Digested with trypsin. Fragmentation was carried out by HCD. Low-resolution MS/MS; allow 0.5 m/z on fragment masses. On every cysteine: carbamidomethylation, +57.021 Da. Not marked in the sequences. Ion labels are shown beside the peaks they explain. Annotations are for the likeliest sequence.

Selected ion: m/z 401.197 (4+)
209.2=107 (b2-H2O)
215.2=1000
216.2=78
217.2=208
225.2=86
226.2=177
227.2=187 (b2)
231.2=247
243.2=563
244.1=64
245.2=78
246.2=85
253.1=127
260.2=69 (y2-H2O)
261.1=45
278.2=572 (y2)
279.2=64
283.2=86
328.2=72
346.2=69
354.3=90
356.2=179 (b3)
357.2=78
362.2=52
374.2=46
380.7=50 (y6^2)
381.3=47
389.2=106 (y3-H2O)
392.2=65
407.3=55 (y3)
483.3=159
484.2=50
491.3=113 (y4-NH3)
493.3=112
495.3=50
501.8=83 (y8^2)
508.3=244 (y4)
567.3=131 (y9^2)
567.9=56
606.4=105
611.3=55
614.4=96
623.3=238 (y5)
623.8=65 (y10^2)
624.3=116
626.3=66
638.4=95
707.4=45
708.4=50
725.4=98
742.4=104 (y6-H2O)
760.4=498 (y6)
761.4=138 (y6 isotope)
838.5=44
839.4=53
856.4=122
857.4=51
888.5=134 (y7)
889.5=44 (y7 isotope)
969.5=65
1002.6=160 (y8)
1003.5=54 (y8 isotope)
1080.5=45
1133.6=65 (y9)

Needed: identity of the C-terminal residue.
Residue: lysine (K).

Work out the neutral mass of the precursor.
Neutral mass = 4 × (m/z − 1.00728) = 1600.759 Da.

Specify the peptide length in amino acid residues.
Peptide length = 13 residues.

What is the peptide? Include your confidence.
1. LLELMNQHDTEMK (99%)

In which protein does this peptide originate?
Dual specificity tyrosine-phosphorylation-regulated kinase 1B (DYRK1B, Q9Y463), residues 158 to 170.

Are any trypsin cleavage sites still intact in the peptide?
Missed cleavages: none.

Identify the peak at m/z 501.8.
You are looking at y8^2 at m/z 501.8, which corresponds to the last 8 residues (NQHDTEMK), charge 2+.